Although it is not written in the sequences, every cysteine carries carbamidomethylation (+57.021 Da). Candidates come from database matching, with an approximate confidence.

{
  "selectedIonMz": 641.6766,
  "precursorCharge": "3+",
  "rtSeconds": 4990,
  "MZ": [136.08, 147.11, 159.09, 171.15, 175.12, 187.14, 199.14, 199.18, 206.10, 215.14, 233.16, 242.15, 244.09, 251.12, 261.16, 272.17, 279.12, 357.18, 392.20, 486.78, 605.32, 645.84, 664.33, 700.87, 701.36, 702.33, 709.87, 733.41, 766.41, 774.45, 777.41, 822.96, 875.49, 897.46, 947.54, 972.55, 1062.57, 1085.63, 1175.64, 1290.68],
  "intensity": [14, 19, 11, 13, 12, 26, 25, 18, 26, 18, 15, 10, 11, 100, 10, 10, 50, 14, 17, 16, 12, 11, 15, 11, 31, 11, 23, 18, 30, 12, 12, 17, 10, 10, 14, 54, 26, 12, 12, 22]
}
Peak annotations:
* 147.11 = y(1)
* 187.14 = int. TI-CO
* 215.14 = int. TI
* 233.16 = int. FL-CO
* 242.15 = int. LQ
* 244.09 = int. QD
* 251.12 = a(2)
* 261.16 = int. FL
* 279.12 = b(2)
* 357.18 = int. LQD
* 392.20 = b(3)
* 605.32 = y(5)
* 645.84 = y(11)++
* 700.87 = y(12)-H2O++
* 709.87 = y(12)++
* 733.41 = y(6)
* 766.41 = y(13)++
* 822.96 = y(14)++
* 947.54 = y(8)
* 1062.57 = y(9)
* 1175.64 = y(10)
* 1290.68 = y(11)
Call: MFLLQDIDTIKTDLEK (prob. 0.99)
Molecular formula: C86H143N19O28S
Calculated mass: 1922.0071 Da
Cleavages seen: 10 of 15
Precursor neutral mass: 1922.008 Da

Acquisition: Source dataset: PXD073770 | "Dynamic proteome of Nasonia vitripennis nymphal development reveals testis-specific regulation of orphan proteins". This one is from Nasonia vitripennis. Tissues crushed in liquid nitrogen, lysed in PBS with 0.1% SDS and protease inhibitors; 15 µg short-run SDS-PAGE, single band in-gel reduced, alkylated, trypsin-digested; label-free nanoLC-MS/MS on Q Exactive HF. Proteolytic enzyme: trypsin. The experiment used Q Exactive HF as its mass spectrometer.